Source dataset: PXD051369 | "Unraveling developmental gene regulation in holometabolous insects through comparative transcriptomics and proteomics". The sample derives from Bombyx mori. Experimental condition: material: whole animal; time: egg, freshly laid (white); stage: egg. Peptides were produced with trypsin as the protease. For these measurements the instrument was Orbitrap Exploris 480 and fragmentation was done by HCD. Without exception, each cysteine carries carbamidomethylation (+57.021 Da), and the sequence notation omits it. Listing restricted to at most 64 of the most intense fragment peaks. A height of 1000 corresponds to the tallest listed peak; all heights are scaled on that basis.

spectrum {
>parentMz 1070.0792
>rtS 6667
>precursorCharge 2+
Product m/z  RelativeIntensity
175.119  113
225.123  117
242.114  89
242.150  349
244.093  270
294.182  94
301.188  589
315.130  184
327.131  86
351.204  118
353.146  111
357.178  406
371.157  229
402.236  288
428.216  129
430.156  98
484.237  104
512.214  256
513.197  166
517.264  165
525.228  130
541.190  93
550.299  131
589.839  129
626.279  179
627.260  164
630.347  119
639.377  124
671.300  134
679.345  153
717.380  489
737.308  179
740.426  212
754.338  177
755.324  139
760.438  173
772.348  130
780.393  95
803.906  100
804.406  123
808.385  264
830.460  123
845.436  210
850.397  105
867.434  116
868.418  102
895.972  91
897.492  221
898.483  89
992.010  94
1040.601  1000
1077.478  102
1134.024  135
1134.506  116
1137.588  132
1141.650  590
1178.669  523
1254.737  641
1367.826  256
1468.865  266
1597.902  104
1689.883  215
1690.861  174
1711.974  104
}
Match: IQDANETILTPLISLDTPGK
ID confidence: 99%
Runners-up: n/a
Modified residues: none
Molecular formula: C94H159N23O33
Cleavages seen: 15 of 19
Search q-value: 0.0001
Source protein: Cytosolic juvenile hormone binding protein 36 kDa subunit (cJHBP, Q9U557)
Neutral mass: 2138.144 Da
Residues the ladder does not order: I1-Q2, P11-L12, P18-K20
Peak labels: 301.188 -> y3, 402.236 -> y4, 517.264 -> y5, 630.347 -> y6, 717.380 -> y7, 830.460 -> y8, 1040.601 -> y10, 1141.650 -> y11, 1254.737 -> y12, 1367.826 -> y13, 1468.865 -> y14, 1597.902 -> y15, 242.150 -> b2, 357.178 -> b3, 428.216 -> b4, 671.300 -> b6, 772.348 -> b7, 225.123 -> b2-NH3, 525.228 -> b5-NH3, 754.338 -> b7-H2O, 755.324 -> b7-NH3, 244.093 -> int QD, 315.130 -> int QDA, 371.157 -> int DTPG, 430.156 -> int DANE, 639.377 -> int PLISLD